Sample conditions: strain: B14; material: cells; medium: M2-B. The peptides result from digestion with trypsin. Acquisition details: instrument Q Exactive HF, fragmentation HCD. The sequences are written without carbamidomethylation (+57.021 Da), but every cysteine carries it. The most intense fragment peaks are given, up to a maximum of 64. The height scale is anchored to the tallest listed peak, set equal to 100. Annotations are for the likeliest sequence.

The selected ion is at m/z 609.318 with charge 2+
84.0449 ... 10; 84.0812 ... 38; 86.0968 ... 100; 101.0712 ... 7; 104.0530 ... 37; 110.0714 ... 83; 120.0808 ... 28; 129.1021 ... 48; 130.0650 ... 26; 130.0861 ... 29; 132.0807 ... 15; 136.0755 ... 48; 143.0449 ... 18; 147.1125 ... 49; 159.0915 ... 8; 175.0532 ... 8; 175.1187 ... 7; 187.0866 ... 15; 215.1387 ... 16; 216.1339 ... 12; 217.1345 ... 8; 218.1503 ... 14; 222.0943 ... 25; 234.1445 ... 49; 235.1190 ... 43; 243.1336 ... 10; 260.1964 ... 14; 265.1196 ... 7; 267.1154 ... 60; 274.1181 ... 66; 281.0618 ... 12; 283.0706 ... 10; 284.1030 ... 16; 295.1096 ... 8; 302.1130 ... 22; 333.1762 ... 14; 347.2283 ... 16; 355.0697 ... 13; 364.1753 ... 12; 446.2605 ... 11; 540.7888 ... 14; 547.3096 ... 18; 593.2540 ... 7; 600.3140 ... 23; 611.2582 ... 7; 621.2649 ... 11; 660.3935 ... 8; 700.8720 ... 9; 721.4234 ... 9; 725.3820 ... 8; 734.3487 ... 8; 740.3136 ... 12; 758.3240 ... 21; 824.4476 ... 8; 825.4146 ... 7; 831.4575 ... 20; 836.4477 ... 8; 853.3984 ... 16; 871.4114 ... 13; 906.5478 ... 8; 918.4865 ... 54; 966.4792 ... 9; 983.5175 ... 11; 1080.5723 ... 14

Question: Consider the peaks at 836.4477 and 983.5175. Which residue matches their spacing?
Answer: Observed difference: 147.0698. Matching residue: phenylalanine (F). Residue mass: 147.0684.

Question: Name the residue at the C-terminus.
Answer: The residue is lysine (K).

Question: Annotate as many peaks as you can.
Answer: y1 (147.1125), y2 (234.1445), y3 (347.2283), y6 (721.4234), y7 (836.4477), y8 (983.5175), y9 (1080.5723), y9++ (540.7888), b2 (235.1190), b5 (611.2582), b6 (758.3240), b7 (871.4114), y1-H2O (129.1021), y1-NH3 (130.0861), y2-H2O (216.1339), b3-H2O (364.1753), b6-H2O (740.3136), b7-H2O (853.3984), b8-H2O (966.4792), precursor-H2O++ (600.3140), int(PFDNF) (621.2649), int(PFDNFI) (734.3487), imm K-NH3 (84.0812), imm L/I (86.0968), imm H (110.0714), imm F (120.0808)

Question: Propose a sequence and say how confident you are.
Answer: HPFDNFIISK - 0.99
Further peaks fit a co-eluting peptide: DWSGNLTLDAK/2 at m/z 610.30, with y2 (218.1503), b2 (302.1130), y3 (333.1762), y4 (446.2605), y5 (547.3096), y6 (660.3935), y8 (831.4575), y9 (918.4865)